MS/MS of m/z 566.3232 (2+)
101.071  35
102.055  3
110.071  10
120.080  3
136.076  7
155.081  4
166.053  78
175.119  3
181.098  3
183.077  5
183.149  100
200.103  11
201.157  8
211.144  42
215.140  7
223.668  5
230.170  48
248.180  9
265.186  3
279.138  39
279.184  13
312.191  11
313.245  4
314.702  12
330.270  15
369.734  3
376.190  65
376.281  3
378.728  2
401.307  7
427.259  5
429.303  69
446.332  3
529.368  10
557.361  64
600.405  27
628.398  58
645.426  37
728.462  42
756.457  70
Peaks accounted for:
  101.07 Q immonium
  102.06 y1-CH4SO
  166.05 y1
  183.15 internal-PI-CO
  200.10 internal-AQ
  211.14 internal-PI
  215.14 y2-CH4SO
  230.17 whole tag
  279.14 y2
  312.19 y3-CH4SO
  314.70 b4++
  330.27 a1
  376.19 y3
  378.73 b5++
  401.31 a2
  427.26 b6++
  429.30 b2
  529.37 a3
  557.36 b3
  600.41 a4
  628.40 b4
  728.46 a5
  756.46 b5
Rank 1: K(tmt)AQAQPIM(ox) (prob. 80%); else something unlisted (prob. 20%)
Precursor neutral mass: 1130.632 Da

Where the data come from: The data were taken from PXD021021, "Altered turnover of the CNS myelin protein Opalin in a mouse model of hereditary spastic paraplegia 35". The sample is from Mus musculus. Conditions of this sample: material: brain myelin; mixed conditions: wild type and FA2H knockout at 6, 13 and 17 months. The peptides result from digestion with trypsin. The measurements were made on LTQ Orbitrap Velos. The peak lists were processed by MaxQuant, which moves fragments of known charge to their 1+ m/z.